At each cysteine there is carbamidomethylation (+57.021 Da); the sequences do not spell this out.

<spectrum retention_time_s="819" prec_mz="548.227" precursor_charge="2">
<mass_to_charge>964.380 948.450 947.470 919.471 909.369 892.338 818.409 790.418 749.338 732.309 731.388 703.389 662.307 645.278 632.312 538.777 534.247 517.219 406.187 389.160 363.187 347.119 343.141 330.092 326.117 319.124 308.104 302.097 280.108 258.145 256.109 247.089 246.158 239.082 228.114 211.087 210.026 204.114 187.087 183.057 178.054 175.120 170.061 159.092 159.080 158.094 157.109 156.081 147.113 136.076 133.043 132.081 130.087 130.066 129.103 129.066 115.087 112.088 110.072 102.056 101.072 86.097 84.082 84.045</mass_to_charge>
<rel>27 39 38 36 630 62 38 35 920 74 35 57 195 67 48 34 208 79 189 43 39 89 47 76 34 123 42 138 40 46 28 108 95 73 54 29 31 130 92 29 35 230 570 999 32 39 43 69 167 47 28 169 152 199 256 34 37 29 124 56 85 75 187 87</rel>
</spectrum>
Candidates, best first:
- WCSQQCAR (0.99)
Formula: C43H66N16O14S2; Calculated mass: 1094.4386 Da; Bond coverage: 7 of 7; From protein: RNA polymerase II subunit B1 CTD phosphatase RPAP2 homolog (FUG_LOCUS18810, A0A2H3GPU0); Protein's organism: Gibberella zeae; Precursor neutral mass: 1094.439 Da; Order not fixed by the main ion series: none
Annotation: [(175.120, "y1"), (246.158, "y2"), (406.187, "y3"), (534.247, "y4"), (662.307, "y5"), (749.338, "y6"), (909.369, "y7"), (347.119, "b2"), (157.109, "y1-H2O"), (158.094, "y1-NH3"), (389.160, "y3-NH3"), (517.219, "y4-NH3"), (645.278, "y5-NH3"), (732.309, "y6-NH3"), (892.338, "y7-NH3"), (319.124, "a2"), (84.045, "immonium Q-NH3"), (101.072, "immonium Q"), (112.088, "immonium R-NH3"), (133.043, "immonium C(cam)"), (159.092, "immonium W")]

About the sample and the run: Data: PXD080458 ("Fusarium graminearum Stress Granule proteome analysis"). The sample derives from Fusarium graminearum. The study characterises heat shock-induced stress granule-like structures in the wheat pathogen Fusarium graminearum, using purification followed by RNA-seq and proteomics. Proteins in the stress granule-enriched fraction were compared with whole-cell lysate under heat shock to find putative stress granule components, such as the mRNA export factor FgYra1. The sample: extract: stress granule-enriched fraction. Protein cleavage by trypsin. Spectra were acquired on Q Exactive.